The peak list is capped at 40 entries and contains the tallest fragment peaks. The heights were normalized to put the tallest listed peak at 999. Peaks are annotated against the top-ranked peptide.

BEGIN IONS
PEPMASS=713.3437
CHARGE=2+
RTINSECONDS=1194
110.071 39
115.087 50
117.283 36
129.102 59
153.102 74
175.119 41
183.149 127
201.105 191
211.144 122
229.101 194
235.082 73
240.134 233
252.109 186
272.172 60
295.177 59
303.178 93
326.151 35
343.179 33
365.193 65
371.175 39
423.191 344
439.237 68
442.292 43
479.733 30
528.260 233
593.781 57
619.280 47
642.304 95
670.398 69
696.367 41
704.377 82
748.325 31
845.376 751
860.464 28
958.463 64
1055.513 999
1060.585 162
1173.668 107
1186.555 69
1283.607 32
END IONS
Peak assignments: 175.119 y(1) +R, 303.178 y(3) +GA, 619.280 y(6) +SND, 748.325 y(7) +E, 845.376 y(8) +P, 423.191 y(8)^2, 958.463 y(9) +L, 479.733 y(9)^2, 1055.513 y(10) +P, 528.260 y(10)^2, 1186.555 y(11) +M, 593.781 y(11)^2, 1283.607 y(12) +P, 642.304 y(12)^2, 240.134 b(3) +AAP, 371.175 b(4) +M, 115.087 a(2), 343.179 a(4), 183.149 internal PL-CO, 201.105 internal PM-CO, 211.144 internal PL, 229.101 internal PM, 326.151 internal PMP, 439.237 internal PMPL
Sequences that fit:
  AAPMPLPESNDGAR (almost certain)
Modifications: none | Elemental formula: C59H96N18O21S | Theoretical neutral mass: 1424.6718 Da | Bond coverage: 9 of 13 | Source protein: Beta-galactosidase (Amuc_1686, B2UM60) | Protein positions: 18-31 | Protein's organism: Akkermansia muciniphila

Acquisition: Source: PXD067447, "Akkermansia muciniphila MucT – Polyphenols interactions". Biological source: Akkermansia muciniphila ATCC BAA-835. Conditions of this sample: strain: MucT (ATCC BAA-835); material: cells; medium: basal medium; treatment: vehicle control; time: 21 h. The proteins underwent trypsin digestion. Instrument and fragmentation method: Orbitrap Exploris 480, HCD.